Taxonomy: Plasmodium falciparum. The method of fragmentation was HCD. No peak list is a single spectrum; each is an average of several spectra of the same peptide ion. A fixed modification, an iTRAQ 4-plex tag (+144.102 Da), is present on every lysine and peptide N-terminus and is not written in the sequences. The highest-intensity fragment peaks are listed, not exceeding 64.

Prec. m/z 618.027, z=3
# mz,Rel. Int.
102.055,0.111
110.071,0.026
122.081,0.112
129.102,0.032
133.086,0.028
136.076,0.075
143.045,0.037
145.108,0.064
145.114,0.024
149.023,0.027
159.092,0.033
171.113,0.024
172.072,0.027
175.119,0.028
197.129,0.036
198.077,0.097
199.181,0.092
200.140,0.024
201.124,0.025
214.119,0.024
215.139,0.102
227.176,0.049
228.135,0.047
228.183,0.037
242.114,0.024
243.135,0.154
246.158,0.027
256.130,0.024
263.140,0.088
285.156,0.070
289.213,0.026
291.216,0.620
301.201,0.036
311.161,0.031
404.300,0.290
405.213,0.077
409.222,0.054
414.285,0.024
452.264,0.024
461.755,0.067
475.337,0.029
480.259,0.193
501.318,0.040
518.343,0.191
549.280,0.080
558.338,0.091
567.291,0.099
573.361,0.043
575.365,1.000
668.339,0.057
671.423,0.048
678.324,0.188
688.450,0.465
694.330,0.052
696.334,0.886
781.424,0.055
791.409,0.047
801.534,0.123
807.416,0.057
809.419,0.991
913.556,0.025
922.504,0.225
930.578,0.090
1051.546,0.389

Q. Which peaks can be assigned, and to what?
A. 291.216 -> y1 +K; 404.300 -> y2 +I; 518.343 -> y3 +N; 575.365 -> y4 +G; 688.450 -> y5 +I; 801.534 -> y6 +I; 930.578 -> y7 +E; 246.158 -> b1 +T; 409.222 -> b2 +Y; 480.259 -> b3 +A; 567.291 -> b4 +S; 696.334 -> b5 +E; 809.419 -> b6 +L; 922.504 -> b7 +I; 1051.546 -> b8 +E; 501.318 -> y3-NH3; 558.338 -> y4-NH3; 671.423 -> y5-NH3; 913.556 -> y7-NH3; 549.280 -> b4-H2O; 678.324 -> b5-H2O; 791.409 -> b6-H2O; 452.264 -> a3; 668.339 -> a5; 781.424 -> a6; 171.113 -> IG internal; 172.072 -> GN internal; 199.181 -> LI-CO internal; 200.140 -> NI-CO internal; 215.139 -> EL-CO internal; 227.176 -> LI internal; 228.135 -> NI internal; 243.135 -> EL internal; 285.156 -> IGN internal; 102.055 -> immonium E; 136.076 -> immonium Y; 145.108 -> cleaved tag

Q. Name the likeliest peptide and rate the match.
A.
* TYASELIEIIGNIK (0.99)

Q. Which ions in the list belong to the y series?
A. y1, y2, y3, y4, y5, y6 and y7.